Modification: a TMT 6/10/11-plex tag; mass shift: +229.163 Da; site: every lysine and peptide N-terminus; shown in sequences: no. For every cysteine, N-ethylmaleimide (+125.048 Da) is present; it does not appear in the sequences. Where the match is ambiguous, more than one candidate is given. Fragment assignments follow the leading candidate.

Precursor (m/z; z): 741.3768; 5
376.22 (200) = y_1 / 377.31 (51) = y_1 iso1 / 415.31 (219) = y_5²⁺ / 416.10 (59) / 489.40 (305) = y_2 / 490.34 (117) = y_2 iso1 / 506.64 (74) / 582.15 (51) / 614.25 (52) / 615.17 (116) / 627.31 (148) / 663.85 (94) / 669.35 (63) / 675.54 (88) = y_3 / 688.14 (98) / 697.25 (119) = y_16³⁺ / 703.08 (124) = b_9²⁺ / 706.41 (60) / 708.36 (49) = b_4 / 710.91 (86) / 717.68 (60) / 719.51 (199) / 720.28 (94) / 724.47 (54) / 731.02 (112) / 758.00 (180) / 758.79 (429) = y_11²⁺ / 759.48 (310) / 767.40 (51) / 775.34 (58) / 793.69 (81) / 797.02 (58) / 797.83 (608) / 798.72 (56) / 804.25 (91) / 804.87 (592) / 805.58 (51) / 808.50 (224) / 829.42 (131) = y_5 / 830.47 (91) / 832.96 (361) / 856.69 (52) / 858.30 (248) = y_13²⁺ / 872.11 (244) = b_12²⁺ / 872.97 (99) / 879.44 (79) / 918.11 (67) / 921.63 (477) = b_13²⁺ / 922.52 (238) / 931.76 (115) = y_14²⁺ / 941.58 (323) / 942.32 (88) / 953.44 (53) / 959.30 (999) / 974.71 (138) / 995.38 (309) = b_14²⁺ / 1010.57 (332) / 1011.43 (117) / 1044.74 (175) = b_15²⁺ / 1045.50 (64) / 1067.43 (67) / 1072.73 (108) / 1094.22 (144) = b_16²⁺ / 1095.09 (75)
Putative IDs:
1. YEADEWDHEPLQVFVVPHSHNDPGWLK, fairly high, 90%
Molecular formula: C166[13C]8H246N40[15N]2O48
Error: +4.5 ppm
Intensity explained: 33%
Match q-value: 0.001
Source protein: Alpha-mannosidase 2 (Man2a1, P27046)
Precursor neutral mass: 3701.848 Da
Residues the ladder does not order: Y1-D4, E5-E9, P10-L11, P17-D22, P23-G24

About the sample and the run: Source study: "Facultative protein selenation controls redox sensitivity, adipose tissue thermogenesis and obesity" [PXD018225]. Source species: Mus musculus. Protease: trypsin. Fragmentation: CID; instrument: LTQ Orbitrap Velos. Fragment masses are of low resolution, good to about 0.5 m/z.